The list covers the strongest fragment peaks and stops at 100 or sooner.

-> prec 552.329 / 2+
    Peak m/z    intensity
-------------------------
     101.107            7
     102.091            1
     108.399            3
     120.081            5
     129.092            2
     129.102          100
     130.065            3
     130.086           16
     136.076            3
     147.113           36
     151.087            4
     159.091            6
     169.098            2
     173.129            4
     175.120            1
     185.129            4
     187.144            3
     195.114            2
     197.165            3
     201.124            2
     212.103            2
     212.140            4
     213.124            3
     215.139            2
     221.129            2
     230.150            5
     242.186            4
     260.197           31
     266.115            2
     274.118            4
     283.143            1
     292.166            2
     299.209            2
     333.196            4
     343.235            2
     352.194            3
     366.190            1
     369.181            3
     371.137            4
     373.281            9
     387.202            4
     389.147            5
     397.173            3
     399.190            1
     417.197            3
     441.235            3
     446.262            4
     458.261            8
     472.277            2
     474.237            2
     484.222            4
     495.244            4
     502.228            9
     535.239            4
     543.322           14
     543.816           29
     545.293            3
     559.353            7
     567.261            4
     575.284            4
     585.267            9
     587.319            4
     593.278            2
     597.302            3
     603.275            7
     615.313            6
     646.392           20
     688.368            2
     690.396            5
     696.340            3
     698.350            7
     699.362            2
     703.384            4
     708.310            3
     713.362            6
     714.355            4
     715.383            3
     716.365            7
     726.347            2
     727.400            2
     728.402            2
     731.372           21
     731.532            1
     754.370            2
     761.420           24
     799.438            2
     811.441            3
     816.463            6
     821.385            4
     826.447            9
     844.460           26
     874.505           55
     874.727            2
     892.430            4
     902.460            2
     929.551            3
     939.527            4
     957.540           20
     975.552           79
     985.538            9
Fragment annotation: 147.113 y1+ +K, 260.197 y2+ +L, 373.281 y3+ +I, 646.392 y5+ +SW, 761.420 y6+ +D, 874.505 y7+ +L, 975.552 y8+ +T, 230.150 b2+ +KT, 343.235 b3+ +L, 458.261 b4+ +D, 545.293 b5+ +S, 731.372 b6+ +W, 366.190 b6++, 844.460 b7+ +I, 957.540 b8+ +L, 129.102 y1-H2O+, 130.086 y1-NH3+, 242.186 y2-H2O+, 212.140 b2-H2O+, 213.124 b2-NH3+, 441.235 b4-NH3+, 713.362 b6-H2O+, 826.447 b7-H2O+, 939.527 b8-H2O+, 101.107 a1+, 816.463 a7+, 929.551 a8+, 543.322 parent-H2O++, 543.816 parent-NH3++, 187.144 TL-CO internal, 215.139 TL internal, 274.118 SW internal, 371.137 DSW-H2O internal, 387.202 SWI internal, 389.147 DSW internal, 417.197 TLDS internal, 502.228 LDSW internal, 159.091 immonium W
Suggested sequence: KTLDSWILK
Estimated probability: 0.99
Modifications: none
Elemental formula: C52H86N12O14
Explained intensity: 75%
Backbone bonds with an ion: 8 of 8
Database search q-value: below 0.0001
From protein: Zinc-dependent metalloprotease (Celly_0681, F0RBB3)
Protein positions: 535-543
Species: Cellulophaga lytica
Precursor neutral mass: 1102.643 Da
Order taken from the database: none

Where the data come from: Organisms in this study: Cellulophaga lytica and Pseudosulfitobacter pseudonitzschiae. Cells harvested from RMAR agar plates, lysed in SDS/DTT buffer by sonication, digested using protein aggregation capture on microparticles; nano-LC (nLC1000) Orbitrap Exploris 480 data-dependent MS/MS, label-free quantification with MaxQuant. Conditions of this sample: material: cells from agar colonies; medium: RMAR agar (1.2% agar). The proteins were cleaved with trypsin. Measured on Orbitrap Exploris 480 (HCD).